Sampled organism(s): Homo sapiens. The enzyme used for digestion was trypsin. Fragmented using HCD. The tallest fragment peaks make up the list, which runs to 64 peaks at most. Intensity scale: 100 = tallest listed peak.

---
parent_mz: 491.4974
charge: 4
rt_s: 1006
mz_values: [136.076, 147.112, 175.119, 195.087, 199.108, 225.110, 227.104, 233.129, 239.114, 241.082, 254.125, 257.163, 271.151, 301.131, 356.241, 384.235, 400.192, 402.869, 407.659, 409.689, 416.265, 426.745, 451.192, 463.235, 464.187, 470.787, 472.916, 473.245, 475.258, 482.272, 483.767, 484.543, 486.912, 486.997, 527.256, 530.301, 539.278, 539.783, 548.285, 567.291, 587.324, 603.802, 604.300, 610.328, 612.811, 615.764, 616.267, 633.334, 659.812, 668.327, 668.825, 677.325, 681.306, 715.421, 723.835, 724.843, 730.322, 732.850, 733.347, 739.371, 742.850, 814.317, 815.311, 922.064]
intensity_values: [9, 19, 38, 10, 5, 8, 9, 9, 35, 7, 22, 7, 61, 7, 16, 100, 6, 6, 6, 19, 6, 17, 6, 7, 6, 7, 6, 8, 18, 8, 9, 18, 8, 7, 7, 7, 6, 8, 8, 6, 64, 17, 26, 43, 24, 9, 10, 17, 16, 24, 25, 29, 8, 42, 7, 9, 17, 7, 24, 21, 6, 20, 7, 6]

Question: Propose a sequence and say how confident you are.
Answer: NRLPEEEENHKGNLQR
Confidence: secure

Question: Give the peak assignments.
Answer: [(175.119, "y1"), (416.265, "y3"), (530.301, "y4"), (587.324, "y5"), (715.421, "y6"), (426.745, "y7 2+"), (483.767, "y8 2+"), (548.285, "y9 2+"), (612.811, "y10 2+"), (677.325, "y11 2+"), (527.256, "y13 3+"), (271.151, "b2"), (384.235, "b3"), (610.328, "b5"), (739.371, "b6"), (475.258, "y8-NH3 2+"), (539.278, "y9-H2O 2+"), (603.802, "y10-H2O 2+"), (604.300, "y10-NH3 2+"), (668.327, "y11-H2O 2+"), (668.825, "y11-NH3 2+"), (732.850, "y12-H2O 2+"), (733.347, "y12-NH3 2+"), (254.125, "b2-NH3"), (616.267, "b10-NH3 2+"), (356.241, "a3"), (486.997, "precursor-H2O 4+"), (199.108, "int(PE-CO)"), (227.104, "int(PE)"), (539.783, "y9-H2O 2+ M+1")]

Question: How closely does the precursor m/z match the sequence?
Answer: Compared with the calculated m/z (491.4990), the error amounts to -3.2 ppm.

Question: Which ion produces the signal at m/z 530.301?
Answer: You are looking at y4 at m/z 530.301, which corresponds to the last 4 residues (NLQR), charge 1+.

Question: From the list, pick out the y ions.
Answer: y1, y3, y4, y5, y6, y7, y8, y9, y10, y11 and y13.

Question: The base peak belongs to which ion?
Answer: It is b3 at m/z 384.235: the first 3 residues (NRL), charge 1+.